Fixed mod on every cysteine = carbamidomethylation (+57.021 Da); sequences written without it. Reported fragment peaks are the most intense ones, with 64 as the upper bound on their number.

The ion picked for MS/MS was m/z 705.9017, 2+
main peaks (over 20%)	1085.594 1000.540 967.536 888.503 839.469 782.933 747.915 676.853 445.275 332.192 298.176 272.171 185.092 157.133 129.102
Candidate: SPLLDNVNIINAK [0.90]
Cleavages seen: 5 of 12
Precursor neutral mass: 1409.789 Da
What each peak is: y3 +NAK at 332.192, y4 +I at 445.275, y9 at 1000.540, b2 +SP at 185.092, b3 +L at 298.176, y1-H2O at 129.102

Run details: Experimental condition: material: biological traces on historical clothing; extract: SDS-PAGE single band, trypsin digest. Proteolysis: trypsin. Spectra from Orbitrap Astral.